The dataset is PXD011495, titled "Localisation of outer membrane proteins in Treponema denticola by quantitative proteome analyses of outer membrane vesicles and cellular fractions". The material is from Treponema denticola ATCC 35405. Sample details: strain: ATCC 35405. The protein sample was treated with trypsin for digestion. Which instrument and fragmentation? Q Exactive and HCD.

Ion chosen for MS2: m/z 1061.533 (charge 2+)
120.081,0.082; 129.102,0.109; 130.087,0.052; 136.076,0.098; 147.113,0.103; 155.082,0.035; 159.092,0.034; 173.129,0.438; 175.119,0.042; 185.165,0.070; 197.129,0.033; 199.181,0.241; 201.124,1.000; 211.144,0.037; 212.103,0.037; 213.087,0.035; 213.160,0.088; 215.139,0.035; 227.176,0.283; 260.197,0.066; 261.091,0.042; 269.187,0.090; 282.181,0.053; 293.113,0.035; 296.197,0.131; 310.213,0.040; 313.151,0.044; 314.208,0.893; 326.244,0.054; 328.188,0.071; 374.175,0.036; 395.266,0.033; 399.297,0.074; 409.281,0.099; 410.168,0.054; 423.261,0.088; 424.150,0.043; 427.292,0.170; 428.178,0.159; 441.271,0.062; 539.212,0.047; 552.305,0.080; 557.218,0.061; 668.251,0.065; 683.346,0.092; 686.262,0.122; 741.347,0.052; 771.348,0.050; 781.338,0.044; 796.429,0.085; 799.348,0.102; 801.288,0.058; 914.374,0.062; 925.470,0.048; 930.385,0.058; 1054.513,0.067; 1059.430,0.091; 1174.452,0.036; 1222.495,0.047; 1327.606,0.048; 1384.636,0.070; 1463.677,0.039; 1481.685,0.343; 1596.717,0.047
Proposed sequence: TVLLVDPGGTDEELMEYLK
Confidence in the match: confident
PTMs: none
Chemical formula: C94H152N20O33S
Share of listed intensity explained: 81%
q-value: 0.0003
From protein: Metallo-beta-lactamase family protein (TDE_2403, Q73JL5)
Organism: Treponema denticola
Order not fixed by the main ion series: T1-V2, G9-D11
Peak annotations: y1 = 147.113, y2 = 260.197, y3 = 423.261, y4 = 552.305, y5 = 683.346, y6 = 796.429, y7 = 925.470, y8 = 1054.513, y11 = 1327.606, y12 = 1384.636, y13 = 1481.685, y13 2+ = 741.347, y14 = 1596.717, b2 = 201.124, b3 = 314.208, b4 = 427.292, y1-H2O = 129.102, y1-NH3 = 130.087, y13-H2O = 1463.677, b3-H2O = 296.197, b4-H2O = 409.281, a2 = 173.129, a4 = 399.297, PG internal = 155.082, VL-CO internal = 185.165, LL-CO internal = 199.181, PGG internal = 212.103, DP internal = 213.087, VL internal = 213.160, LL internal = 227.176, ME internal = 261.091, EY internal = 293.113, PGGT internal = 313.151, VLL internal = 326.244, LVD internal = 328.188, ELM internal = 374.175, PGGTD internal = 428.178, LLVD internal = 441.271, PGGTDE internal = 557.218, imm(Y) = 136.076